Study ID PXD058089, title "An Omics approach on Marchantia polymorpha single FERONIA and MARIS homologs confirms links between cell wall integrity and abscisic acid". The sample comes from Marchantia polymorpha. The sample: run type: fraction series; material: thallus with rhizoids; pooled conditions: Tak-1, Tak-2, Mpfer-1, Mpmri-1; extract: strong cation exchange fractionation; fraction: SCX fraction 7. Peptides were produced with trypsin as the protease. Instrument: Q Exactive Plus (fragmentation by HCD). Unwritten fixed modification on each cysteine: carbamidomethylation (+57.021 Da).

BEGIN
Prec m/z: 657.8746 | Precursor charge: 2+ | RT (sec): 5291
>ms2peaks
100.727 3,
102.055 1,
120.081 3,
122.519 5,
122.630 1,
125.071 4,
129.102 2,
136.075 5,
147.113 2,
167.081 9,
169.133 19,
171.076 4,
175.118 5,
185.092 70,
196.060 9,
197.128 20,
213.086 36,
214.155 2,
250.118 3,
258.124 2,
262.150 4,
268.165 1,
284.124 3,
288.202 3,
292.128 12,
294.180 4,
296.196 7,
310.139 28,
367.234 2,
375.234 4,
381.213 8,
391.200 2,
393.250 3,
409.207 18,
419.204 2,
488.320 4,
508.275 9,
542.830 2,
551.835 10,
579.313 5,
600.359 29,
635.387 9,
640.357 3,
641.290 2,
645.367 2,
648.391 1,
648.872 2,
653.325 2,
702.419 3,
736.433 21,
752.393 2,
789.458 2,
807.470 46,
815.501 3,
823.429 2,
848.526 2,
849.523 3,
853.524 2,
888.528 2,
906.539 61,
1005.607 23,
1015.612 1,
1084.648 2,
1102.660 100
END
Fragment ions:
120.08: immonium F
169.13: int PV-CO
175.12: y1
185.09: a2
197.13: int PV
213.09: b2
262.15: y2
292.13: b3-H2O
294.18: int PPV
296.20: int PVV
310.14: b3
367.23: int PVVA
375.23: y3
381.21: a4
391.20: b4-H2O
393.25: int PPVV
409.21: b4
488.32: y4
508.28: b5
542.83: y10-H2O++
551.84: y10++
579.31: b6
600.36: y11++
635.39: y5
648.87: precursor-H2O++
736.43: y6
789.46: y7-H2O
807.47: y7
888.53: y8-H2O
906.54: y8
1005.61: y9
1084.65: y10-H2O
1102.66: y10
Hits:
1) DPPVVATFLISR (prob. 99%)
Mods: none; Calculated monoisotopic mass: 1313.7343 Da; Precursor error: +0.2 ppm; Intensity explained: 86%; Bond coverage: 11 of 11; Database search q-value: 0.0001; Measured neutral mass: 1313.735 Da; Order not shown by the fragments: none